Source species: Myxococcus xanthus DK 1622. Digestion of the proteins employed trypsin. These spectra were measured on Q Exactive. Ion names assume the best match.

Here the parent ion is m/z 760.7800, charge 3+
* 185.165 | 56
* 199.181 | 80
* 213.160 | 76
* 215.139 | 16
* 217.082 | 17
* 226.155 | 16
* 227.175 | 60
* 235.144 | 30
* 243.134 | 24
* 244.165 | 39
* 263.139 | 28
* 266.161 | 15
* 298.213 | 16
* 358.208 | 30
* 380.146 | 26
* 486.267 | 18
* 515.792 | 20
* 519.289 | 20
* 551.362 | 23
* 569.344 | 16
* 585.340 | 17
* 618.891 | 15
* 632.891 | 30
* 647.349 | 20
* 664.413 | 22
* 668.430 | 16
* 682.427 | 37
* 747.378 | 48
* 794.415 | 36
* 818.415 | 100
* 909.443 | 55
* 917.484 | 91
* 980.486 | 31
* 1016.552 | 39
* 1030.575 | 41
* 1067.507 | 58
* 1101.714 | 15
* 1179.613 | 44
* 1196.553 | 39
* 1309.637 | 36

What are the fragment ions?
| m/z | ion |
|---|---|
| 244.165 | y2 |
| 358.208 | y3 |
| 486.267 | y4 |
| 747.378 | y6 |
| 818.415 | y7 |
| 917.484 | y8 |
| 1016.552 | y9 |
| 1179.613 | y10 |
| 227.175 | b2 |
| 298.213 | b3 |
| 664.413 | b6 |
| 1101.714 | b10 |
| 551.362 | b10^2 |
| 632.891 | b11^2 |
| 682.427 | b12^2 |
| 226.155 | y2-H2O |
| 199.181 | a2 |
| 185.165 | int(LV-CO) |
| 213.160 | int(LV) |
| 235.144 | int(VY-CO) |
| 263.139 | int(VY) |
| 266.161 | int(HK) |

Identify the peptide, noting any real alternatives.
{"LLATHKPKLVYVVANFQNPK": 0.99}

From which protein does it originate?
Aminotransferase, class I and II family protein (MXAN_0212, Q1DFS9), residues 170 to 189.

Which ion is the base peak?
m/z 818.415 is identified as y7, representing the last 7 residues (ANFQNPK), charge 1+.

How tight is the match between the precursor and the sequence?
Calculation gives m/z 760.7791, hence an error of +1.2 ppm.

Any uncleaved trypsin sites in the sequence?
Total missed: 1 (after K8).